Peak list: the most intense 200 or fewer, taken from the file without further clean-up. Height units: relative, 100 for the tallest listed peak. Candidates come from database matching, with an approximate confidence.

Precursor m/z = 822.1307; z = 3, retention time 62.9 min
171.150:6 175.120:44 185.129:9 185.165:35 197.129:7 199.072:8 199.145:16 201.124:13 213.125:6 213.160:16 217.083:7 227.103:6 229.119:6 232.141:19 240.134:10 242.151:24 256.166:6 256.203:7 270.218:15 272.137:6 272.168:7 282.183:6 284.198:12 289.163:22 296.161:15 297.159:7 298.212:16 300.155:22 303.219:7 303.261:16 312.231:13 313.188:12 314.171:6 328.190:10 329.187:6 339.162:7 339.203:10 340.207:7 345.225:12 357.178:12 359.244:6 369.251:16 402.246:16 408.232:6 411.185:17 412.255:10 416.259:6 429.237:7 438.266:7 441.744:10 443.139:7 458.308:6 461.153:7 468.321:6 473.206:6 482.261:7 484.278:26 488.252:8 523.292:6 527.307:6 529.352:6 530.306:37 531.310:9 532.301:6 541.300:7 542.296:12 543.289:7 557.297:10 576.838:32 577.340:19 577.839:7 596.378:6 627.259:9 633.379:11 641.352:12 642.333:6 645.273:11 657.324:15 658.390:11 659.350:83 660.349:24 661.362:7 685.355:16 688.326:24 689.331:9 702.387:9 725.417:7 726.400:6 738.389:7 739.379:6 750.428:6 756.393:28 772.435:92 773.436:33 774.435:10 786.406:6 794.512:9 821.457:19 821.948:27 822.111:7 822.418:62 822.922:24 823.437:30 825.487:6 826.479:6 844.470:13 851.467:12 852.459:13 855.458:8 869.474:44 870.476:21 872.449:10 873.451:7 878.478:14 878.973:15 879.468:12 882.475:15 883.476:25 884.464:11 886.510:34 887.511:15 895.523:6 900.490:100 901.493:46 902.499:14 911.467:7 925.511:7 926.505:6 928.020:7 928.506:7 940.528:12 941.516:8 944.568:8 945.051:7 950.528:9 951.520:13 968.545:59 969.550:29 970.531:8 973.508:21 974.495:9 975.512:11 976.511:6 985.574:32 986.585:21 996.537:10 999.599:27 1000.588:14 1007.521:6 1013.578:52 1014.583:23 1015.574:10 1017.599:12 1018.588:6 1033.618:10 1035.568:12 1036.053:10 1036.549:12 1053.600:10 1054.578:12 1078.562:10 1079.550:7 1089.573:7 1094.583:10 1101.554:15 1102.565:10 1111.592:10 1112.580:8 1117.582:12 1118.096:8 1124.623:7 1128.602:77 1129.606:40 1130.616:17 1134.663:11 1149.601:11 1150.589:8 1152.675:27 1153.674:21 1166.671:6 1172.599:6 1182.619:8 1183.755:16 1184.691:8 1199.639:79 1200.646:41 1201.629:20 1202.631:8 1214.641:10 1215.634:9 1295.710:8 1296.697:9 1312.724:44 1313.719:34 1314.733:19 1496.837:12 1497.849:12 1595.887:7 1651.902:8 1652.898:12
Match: VIDTQQK[Propionyl]VK[Propionyl]LADIQIEQLNR - probable
Monoisotopic mass: 2463.3697 Da
Bond coverage: 18 of 19
From protein: Prefoldin subunit 1 (PFDN1, O60925)
Residues: 20-39
Protein's organism: Homo sapiens
Neutral mass: 2463.370 Da
Fragment matches:
  175.120 y1
  185.129 int LA
  185.165 a2
  199.072 int DT-H2O
  201.124 int ID-CO
  213.160 b2
  217.083 int DT
  229.119 int ID
  242.151 int IQ
  256.203 int K[Propionyl]V-CO
  270.218 int K[Propionyl]L-CO
  272.137 y2-NH3
  284.198 int K[Propionyl]V
  289.163 y2
  298.212 int K[Propionyl]L
  300.155 int LAD
  313.188 int QK[Propionyl]
  328.190 b3
  357.178 int DIQ
  369.251 int K[Propionyl]LA
  402.246 y3
  412.255 int QK[Propionyl]V
  429.237 b4
  441.744 y7-H2O++
  468.321 int K[Propionyl]VK[Propionyl]
  484.278 int K[Propionyl]LAD
  530.306 y4
  531.310 y4 13C
  542.296 int TQQK[Propionyl]
  557.297 b5
  576.838 b9++
  577.340 b9++ 13C
  577.839 b9++ 13C2
  596.378 int QK[Propionyl]VK[Propionyl]
  633.379 b10++
  659.350 y5
  660.349 y5 13C
  685.355 b6
  772.435 y6
  773.436 y6 13C
  774.435 y6 13C2
  851.467 b7-H2O
  869.474 b7
  870.476 b7 13C
  882.475 y7-H2O
  900.490 y7
  901.493 y7 13C
  902.499 y7 13C2
  950.528 b8-H2O
  951.520 b8-NH3
  968.545 b8
  969.550 b8 13C
  1013.578 y8
  1014.583 y8 13C
  1018.588 y16++
  1128.602 y9
  1129.606 y9 13C
  1130.616 y9 13C2
  1134.663 b9-H2O
  1152.675 b9
  1153.674 b9 13C
  1182.619 y10-NH3
  1199.639 y10
  1200.646 y10 13C
  1295.710 y11-NH3
  1312.724 y11
  1313.719 y11 13C
  1314.733 y11 13C2
  1496.837 y12
  1497.849 y12 13C

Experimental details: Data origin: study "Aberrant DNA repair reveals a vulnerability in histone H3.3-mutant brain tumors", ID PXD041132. The sample comes from Homo sapiens. Experimental condition: strain: U2OS; material: cells (histone gel bands from total extract). Proteins were subjected to digestion with trypsin. The fragmentation method was HCD, and the measurements were made on Q Exactive HF.